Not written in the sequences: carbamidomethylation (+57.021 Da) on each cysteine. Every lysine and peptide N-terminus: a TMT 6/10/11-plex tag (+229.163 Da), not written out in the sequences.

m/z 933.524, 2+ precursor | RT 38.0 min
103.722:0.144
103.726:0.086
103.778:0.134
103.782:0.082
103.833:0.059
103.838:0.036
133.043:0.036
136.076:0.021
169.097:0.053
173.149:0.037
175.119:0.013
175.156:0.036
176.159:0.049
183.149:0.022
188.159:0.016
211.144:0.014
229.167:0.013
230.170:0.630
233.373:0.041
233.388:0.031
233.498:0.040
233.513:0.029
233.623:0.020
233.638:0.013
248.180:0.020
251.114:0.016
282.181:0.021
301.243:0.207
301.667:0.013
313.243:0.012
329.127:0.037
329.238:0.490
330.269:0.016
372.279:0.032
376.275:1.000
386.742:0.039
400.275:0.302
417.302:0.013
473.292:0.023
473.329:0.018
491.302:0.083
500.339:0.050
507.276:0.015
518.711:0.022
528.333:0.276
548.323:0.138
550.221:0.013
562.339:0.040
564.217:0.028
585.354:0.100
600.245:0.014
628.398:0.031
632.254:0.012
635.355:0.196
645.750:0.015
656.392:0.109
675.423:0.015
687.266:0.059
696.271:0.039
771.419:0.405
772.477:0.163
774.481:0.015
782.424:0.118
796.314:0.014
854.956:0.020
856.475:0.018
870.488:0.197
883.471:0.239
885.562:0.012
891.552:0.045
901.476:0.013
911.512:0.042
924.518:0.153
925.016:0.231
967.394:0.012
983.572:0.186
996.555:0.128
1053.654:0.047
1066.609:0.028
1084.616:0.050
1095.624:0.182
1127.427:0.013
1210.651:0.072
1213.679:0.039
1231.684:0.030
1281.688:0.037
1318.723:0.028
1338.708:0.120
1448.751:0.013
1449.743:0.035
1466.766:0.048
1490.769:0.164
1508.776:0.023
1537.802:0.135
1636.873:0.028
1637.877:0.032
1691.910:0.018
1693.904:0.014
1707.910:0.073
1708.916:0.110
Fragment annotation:
  376.275 y1
  491.302 y2
  548.323 y3
  635.355 y4
  782.424 y5
  883.471 y6
  996.555 y7
  1095.624 y8
  1210.651 y9
  1281.688 y10
  1338.708 y11
  1466.766 y12
  1537.802 y13
  329.238 b1
  400.275 b2
  528.333 b3
  585.354 b4
  656.392 b5
  771.419 b6
  870.488 b7
  983.572 b8
  1084.616 b9
  1231.684 b10
  1318.723 b11
  1490.769 b13
  473.292 y2-18
  1448.751 y12-18
  1449.743 y12-17
  1066.609 b9-18
  1213.679 b10-18
  301.243 a1
  372.279 a2
  500.339 a3
  628.398 a5
  924.518 precursor-18^2+
  925.016 precursor-17^2+
  230.170 tag ion
Interpretation: VAQGADVITFSGDK - firm
Modifications: only the fixed ones
Molecular formula: C77[13C]8H138N18[15N]2O26
Cleavages seen: 13 of 13
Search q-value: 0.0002
From protein: L-seryl-tRNA(Sec) selenium transferase (selA, A0ABX6NFL0)
Species: Oceanidesulfovibrio marinus
Precursor neutral mass: 1865.033 Da
Stretches of unproven order: none

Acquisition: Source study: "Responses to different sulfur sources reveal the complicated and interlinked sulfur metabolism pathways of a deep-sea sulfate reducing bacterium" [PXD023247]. Origin (species): Oceanidesulfovibrio marinus. Sample details: run type: fraction series; strain: CS1; material: cells. Peptides were produced with trypsin as the protease. These are HCD spectra acquired on Q Exactive Plus.